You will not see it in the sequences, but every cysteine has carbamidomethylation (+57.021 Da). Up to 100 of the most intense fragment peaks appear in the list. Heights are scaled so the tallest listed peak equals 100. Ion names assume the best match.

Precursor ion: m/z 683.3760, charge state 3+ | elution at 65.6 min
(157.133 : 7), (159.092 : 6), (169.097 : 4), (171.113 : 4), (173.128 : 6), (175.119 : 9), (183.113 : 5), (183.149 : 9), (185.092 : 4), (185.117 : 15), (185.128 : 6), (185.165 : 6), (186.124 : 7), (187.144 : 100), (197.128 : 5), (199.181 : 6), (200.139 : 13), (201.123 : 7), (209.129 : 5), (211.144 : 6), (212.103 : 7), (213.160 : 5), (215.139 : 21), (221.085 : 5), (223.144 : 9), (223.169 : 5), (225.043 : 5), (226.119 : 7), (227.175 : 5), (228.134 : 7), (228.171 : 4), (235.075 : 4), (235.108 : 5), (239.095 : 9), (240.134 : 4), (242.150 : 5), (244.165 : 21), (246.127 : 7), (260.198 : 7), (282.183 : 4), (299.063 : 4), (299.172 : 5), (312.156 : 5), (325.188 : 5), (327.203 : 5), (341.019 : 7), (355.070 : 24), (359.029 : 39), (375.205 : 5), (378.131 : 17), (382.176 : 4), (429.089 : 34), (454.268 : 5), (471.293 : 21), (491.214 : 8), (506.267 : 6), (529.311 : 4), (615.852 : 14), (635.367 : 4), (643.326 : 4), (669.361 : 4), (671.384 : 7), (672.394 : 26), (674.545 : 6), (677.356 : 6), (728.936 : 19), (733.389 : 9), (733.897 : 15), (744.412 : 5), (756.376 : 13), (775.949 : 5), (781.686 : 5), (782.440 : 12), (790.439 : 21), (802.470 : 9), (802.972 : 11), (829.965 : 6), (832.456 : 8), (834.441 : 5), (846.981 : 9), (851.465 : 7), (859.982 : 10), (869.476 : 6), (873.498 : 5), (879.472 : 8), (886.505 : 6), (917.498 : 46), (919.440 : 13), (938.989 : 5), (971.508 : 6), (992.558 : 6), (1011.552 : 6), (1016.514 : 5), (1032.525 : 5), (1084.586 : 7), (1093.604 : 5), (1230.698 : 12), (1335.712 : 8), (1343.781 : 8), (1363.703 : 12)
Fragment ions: {"y2 +LK": 260.20, "y4 +PN": 471.29, "y11": 1230.70, "y11^2": 615.85, "y12 +L": 1343.78, "y12^2": 672.39, "y13^2 +I": 728.94, "y14^2 +F": 802.47, "y15^2 +D": 859.98, "y16^2 +D": 917.50, "b2 +TL": 215.14, "y4-NH3": 454.27, "y15-NH3^2": 851.47, "b2-H2O": 197.13, "b3-H2O": 312.16, "a2": 187.14, "int LPN": 325.19, "int DDF": 378.13, "int LDDF": 491.21, "y14^2 M+1": 802.97}
Assignment: TLDDFILGSARFQLPNLK (confidence 90%)
Modified residues: none
Chemical formula: C94H150N24O27
Theoretical neutral mass: 2047.1102 Da
Error: -2.0 ppm
Neutral mass: 2047.106 Da

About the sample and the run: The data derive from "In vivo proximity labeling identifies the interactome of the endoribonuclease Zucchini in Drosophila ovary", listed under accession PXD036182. Origin (species): Drosophila melanogaster. Sample details: material: ovary; genotype: transgenic Zucchini-TurboID; treatment: bait: Zucchini-TurboID; extract: streptavidin-enriched biotinylated peptides. Cleavage enzyme: trypsin. Instrument: Orbitrap Eclipse; fragmentation: HCD.